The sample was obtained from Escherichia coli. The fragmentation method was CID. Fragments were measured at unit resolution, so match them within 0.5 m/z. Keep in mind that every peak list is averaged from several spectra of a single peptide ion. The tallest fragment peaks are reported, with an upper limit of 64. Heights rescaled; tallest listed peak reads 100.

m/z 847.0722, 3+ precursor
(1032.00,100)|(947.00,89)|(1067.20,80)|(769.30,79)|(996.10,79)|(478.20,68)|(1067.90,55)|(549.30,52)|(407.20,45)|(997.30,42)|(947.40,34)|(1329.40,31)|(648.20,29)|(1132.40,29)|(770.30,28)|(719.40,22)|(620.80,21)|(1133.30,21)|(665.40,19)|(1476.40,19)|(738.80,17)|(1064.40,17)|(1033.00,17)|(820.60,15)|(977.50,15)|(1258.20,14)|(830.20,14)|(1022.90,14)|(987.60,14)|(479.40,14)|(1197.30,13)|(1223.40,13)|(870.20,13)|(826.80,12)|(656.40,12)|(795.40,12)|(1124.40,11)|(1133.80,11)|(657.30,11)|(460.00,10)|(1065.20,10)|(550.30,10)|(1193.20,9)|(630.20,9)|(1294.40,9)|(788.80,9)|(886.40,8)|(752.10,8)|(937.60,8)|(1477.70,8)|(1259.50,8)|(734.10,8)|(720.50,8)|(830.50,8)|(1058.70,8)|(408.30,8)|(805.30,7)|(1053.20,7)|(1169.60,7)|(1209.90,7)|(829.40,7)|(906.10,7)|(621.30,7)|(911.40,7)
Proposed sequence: PTFNPVITDDSAAFSEQAVAAMEK, probability 99%
Elemental formula: C111H171N27O39S
Monoisotopic mass: 2538.1948 Da
Bond coverage: 11 of 23
Species: Escherichia coli
Order taken from the database: P1-N4, P5-I7, T8-A13, S15-Q17
Fragment matches:
ion	m/z
y3+	407.20
y3+ iso1	408.30
b4+	460.00
y4+	478.20
y4+ iso1	479.40
y5+	549.30
y5+ iso1	550.30
b12-H2O++	620.80
y6-H2O+ or b12++	630.20
y6+	648.20
b6+ or b13-H2O++	656.40
b13++	665.40
y7+	719.40
b14++	738.80
b7+	769.30
b7+ iso1	770.30
y8-H2O+	829.40
y8-NH3+	830.50
b17++	911.40
b18-H2O++	937.60
b19++	996.10
b21++	1067.20
b22++	1132.40
b11-H2O+	1169.60
b23++	1197.30
b13+	1329.40